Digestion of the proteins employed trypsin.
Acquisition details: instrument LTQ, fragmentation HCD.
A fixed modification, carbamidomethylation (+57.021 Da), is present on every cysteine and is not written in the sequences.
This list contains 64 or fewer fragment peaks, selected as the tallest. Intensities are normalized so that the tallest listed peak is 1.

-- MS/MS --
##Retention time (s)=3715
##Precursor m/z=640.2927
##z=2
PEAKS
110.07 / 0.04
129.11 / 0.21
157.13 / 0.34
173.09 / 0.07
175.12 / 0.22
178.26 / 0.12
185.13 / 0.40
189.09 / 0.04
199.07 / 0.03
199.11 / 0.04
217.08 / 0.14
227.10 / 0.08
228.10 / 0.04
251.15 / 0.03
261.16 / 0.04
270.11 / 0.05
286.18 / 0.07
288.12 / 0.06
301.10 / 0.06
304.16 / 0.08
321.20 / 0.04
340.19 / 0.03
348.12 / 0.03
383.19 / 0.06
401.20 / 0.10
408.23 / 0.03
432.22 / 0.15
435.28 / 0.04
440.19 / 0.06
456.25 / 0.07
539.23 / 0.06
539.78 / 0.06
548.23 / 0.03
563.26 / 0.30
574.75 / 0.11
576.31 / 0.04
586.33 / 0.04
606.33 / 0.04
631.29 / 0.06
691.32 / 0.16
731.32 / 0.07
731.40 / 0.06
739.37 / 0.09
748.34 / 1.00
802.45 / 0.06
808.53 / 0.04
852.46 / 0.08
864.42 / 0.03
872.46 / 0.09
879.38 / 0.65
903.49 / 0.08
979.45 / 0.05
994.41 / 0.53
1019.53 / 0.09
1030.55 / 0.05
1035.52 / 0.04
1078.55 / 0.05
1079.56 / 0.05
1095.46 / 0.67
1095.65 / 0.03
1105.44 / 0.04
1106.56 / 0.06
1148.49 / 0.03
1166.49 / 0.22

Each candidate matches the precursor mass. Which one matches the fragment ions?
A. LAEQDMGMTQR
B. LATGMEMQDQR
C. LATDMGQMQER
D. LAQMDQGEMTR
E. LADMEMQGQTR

Answer C: LATDMGQMQER. How many b and y ions match? 5 for A, 7 for B, 15 for C, 5 for D and 5 for E.

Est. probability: 99%
Peak annotations: 157.13 a2, 173.09 int. AT, 175.12 y1, 185.13 b2, 189.09 int. TD-CO, 199.07 int. TD-H2O, 217.08 int. TD, 270.11 int. ATD-H2O, 286.18 b3, 288.12 int. ATD, 304.16 y2, 348.12 int. TDM, 383.19 b4-H2O, 401.20 b4, 432.22 y3, 440.19 y7++, 539.23 y9-H2O++, 548.23 y9++, 563.26 y4, 574.75 y10-H2O++, 631.29 precursor-H2O++, 691.32 y5, 731.32 y6-NH3, 748.34 y6, 879.38 y7, 994.41 y8, 1095.46 y9, 1148.49 y10-H2O, 1166.49 y10